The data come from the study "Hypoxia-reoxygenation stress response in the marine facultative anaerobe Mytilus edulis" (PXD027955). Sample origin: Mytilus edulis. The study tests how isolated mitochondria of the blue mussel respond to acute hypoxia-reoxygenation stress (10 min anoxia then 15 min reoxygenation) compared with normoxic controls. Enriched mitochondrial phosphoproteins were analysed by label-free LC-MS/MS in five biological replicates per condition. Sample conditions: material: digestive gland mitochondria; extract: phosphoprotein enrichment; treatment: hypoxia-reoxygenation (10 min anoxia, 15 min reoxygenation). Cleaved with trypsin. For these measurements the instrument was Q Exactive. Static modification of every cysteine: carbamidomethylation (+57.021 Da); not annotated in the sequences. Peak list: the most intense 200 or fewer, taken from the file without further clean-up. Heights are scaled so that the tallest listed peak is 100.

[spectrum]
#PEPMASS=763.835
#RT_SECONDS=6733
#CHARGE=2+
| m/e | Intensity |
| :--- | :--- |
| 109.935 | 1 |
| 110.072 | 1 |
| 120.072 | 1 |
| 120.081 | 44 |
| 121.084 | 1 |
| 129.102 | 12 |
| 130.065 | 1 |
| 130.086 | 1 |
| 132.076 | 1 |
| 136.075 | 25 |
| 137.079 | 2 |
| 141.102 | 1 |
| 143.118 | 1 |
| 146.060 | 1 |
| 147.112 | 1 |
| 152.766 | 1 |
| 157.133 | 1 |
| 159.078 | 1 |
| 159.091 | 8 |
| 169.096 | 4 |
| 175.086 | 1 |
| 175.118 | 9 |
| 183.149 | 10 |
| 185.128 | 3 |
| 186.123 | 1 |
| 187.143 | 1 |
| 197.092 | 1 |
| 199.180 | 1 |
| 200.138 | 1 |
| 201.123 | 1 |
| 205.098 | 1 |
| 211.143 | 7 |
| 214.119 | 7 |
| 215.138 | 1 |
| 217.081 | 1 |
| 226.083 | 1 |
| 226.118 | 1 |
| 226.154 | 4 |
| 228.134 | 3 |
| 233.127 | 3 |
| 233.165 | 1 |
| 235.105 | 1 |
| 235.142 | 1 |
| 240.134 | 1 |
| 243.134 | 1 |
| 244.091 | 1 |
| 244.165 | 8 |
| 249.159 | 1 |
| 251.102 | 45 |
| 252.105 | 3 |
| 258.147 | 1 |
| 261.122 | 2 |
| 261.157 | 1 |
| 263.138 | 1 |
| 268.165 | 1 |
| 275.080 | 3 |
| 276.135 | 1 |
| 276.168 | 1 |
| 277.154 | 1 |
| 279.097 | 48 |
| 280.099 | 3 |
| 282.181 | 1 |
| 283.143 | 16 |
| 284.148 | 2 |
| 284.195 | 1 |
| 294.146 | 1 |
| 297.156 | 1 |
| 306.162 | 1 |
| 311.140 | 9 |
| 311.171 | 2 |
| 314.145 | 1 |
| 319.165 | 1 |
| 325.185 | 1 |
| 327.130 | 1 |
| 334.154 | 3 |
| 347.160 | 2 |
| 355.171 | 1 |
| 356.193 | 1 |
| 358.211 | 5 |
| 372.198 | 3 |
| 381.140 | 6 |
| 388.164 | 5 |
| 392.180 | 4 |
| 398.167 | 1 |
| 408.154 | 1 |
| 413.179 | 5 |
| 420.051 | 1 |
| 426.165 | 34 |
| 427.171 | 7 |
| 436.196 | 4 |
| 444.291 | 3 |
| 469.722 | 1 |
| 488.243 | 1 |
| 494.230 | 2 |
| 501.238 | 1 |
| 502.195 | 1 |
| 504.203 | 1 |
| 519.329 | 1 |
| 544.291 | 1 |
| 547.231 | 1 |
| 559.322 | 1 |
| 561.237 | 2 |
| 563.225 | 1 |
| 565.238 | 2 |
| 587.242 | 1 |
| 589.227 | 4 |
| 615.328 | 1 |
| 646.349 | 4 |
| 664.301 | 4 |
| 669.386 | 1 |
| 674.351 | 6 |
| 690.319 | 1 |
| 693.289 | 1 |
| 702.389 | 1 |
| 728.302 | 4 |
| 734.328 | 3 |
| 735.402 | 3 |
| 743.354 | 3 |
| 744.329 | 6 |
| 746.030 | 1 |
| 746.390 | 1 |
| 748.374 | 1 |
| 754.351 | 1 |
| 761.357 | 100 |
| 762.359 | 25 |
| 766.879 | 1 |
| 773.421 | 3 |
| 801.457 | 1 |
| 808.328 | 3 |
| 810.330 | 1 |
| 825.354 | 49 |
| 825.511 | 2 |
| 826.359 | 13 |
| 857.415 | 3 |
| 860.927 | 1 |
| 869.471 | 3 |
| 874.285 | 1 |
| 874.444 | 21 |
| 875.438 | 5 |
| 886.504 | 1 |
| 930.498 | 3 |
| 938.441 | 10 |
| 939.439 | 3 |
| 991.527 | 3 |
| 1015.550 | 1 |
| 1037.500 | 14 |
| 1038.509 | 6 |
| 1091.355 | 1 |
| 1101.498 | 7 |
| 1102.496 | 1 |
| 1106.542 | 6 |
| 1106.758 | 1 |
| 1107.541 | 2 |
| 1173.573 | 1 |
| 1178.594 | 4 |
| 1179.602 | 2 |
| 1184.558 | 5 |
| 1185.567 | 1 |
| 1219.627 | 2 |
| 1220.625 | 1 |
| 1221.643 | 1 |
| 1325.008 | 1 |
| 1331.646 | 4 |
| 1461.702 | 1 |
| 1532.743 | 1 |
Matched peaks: y1 (175.12), y3 (436.20), y4 (565.24), y5 (728.30), y6 (825.35), y6²⁺ (413.18), y7 (938.44), y7²⁺ (469.72), y8 (1101.50), b2 (279.10), b3 (426.17), b4 (589.23), y3-CH4SO (372.20), y4-CH4SO (501.24), y4-H2O (547.23), y5-CH4SO (664.30), y6-CH4SO (761.36), y6-NH3 (808.33), y7-CH4SO (874.44), y8-CH4SO (1037.50), b3-H2O (408.15), a2 (251.10), a3 (398.17), a4 (561.24), int LP-CO (183.15), int LP (211.14), int EN-H2O (226.08), int PY-CO (233.13), int EN (244.09), int YL-CO (249.16), int PY (261.12), int YL (277.15), int YF-CO (283.14), int YF (311.14), imm(F) (120.08), imm(Y) (136.08), imm(F) 13C (121.08), imm(Y) 13C (137.08), a2 13C (252.11), b2 13C (280.10), int YF-CO 13C (284.15), b3 13C (427.17), y6-CH4SO 13C (762.36), y6 13C (826.36), y7 13C (939.44), y8-CH4SO 13C (1038.51), y8 13C (1102.50)
First choice: DYFYLPYENM(ox)R [secure, 99%]
Mods: oxidation on M10; Calculated monoisotopic mass: 1525.6548 Da; Bonds covered: 8 of 10; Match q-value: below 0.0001; Neutral mass: 1525.655 Da